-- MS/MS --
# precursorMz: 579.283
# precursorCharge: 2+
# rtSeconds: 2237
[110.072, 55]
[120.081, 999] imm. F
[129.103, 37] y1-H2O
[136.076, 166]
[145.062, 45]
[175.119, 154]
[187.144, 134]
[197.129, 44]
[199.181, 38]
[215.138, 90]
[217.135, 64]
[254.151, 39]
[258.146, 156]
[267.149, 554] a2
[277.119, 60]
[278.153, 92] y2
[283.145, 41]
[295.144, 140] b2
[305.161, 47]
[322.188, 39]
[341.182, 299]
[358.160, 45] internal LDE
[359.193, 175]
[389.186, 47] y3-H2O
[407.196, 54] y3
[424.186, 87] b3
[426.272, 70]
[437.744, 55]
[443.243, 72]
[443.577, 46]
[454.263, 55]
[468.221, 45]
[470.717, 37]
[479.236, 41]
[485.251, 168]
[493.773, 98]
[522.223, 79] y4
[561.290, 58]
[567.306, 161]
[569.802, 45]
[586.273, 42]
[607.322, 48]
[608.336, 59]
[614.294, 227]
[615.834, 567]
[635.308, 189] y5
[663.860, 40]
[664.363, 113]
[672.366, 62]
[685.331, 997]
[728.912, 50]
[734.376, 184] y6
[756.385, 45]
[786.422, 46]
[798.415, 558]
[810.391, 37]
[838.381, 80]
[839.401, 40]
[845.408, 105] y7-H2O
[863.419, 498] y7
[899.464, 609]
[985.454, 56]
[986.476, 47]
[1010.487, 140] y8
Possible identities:
- FFEVLDEMK: 99%
Monoisotopic mass: 1156.5474 Da; Matched intensity: 34%; Cleavages seen: 7 of 8; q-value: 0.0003; Taxon: Cellulophaga lytica; Neutral mass: 1156.551 Da; Specificity: one end was not made by the enzyme

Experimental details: Species listed for the study: Cellulophaga lytica and Pseudosulfitobacter pseudonitzschiae. Sample details: material: cells from agar colonies; medium: RMAR agar (1.2% agar). The protease here was trypsin. Fragmentation by HCD; spectra measured on Orbitrap Exploris 480.